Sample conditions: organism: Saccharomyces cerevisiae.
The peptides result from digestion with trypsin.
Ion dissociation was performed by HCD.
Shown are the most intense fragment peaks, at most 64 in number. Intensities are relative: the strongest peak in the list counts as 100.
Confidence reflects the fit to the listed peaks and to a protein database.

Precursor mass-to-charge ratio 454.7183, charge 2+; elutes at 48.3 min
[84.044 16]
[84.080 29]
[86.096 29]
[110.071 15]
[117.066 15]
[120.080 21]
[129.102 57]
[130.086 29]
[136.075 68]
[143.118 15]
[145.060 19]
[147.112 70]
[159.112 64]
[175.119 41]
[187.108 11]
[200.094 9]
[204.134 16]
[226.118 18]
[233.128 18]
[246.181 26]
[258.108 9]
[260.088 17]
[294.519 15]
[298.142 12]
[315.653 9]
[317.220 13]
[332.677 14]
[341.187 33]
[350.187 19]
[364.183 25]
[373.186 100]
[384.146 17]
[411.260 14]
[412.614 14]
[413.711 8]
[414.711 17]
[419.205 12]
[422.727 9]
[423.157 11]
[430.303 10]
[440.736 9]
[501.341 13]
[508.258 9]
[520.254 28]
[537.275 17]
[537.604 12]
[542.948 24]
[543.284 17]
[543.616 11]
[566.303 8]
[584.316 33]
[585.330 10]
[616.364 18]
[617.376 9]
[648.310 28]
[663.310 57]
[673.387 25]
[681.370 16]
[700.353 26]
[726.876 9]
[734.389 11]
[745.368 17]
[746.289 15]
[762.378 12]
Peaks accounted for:
- 175.119: y1 +R
- 419.205: y3 +PM[+15.9949]
- 520.254: y4 +T
- 648.310: y5 +Q
- 745.368: y6 +P
- 373.186: y6(2+)
- 584.316: y5-64
- 315.653: y5-18(2+)
- 681.370: y6-64
- 341.187: y6-64(2+)
- 364.183: y6-18(2+)
- 233.128: a2
- 84.044: imm Q-17
- 136.075: imm Y
Matches:
1. YPQTPM[+15.9949]R	98%
Calculated mass: 907.4222 Da
Explained intensity: 32%
Cleavages seen: 5 of 6
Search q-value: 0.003
Measured neutral mass: 907.422 Da